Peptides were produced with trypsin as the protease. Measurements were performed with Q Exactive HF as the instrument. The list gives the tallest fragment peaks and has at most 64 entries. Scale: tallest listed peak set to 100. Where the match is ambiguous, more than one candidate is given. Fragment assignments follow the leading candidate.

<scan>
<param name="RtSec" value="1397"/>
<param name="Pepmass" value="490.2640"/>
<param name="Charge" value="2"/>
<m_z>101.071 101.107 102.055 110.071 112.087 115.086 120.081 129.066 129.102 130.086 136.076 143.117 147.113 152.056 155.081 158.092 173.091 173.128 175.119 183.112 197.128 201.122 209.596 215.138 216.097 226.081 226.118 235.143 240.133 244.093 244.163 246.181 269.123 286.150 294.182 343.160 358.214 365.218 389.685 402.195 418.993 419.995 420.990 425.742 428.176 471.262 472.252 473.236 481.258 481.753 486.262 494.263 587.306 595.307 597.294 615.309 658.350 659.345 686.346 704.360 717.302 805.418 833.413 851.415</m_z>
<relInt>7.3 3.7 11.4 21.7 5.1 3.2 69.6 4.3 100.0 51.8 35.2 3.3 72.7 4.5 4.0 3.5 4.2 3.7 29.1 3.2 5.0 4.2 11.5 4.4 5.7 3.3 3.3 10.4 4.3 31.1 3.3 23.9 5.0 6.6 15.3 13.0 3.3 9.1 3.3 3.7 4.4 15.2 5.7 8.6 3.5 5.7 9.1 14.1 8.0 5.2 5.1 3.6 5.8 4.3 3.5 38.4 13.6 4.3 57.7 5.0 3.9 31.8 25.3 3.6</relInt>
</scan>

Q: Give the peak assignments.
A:
147.113,y1 +K
294.182,y2 +F
365.218,y3 +A
494.263,y4 +E
595.307,y5 +T
425.742,y7²⁺ +RV
286.150,b2 +ER
486.262,b4 +VT
615.309,b5 +E
686.346,b6 +A
833.413,b7 +F
129.102,y1-H2O
130.086,y1-NH3
269.123,b2-NH3
597.294,b5-H2O
102.055,a1
658.350,a6
805.418,a7
481.258,p-H2O²⁺
481.753,p-NH3²⁺
173.128,internal VT-CO
183.112,internal VT-H2O
201.122,internal VT
101.107,Imm-K
112.087,Imm-R-NH3
120.081,Imm-F

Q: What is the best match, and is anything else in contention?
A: ERVTEAFK (99%)

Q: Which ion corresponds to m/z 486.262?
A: Peak at m/z 486.262, assigned b4: the first 4 residues (ERVT), charge 1+.

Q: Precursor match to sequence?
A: The computed m/z is 490.2640; the error is therefore 0.0 ppm.

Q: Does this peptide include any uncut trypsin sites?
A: After R2; 1 in total.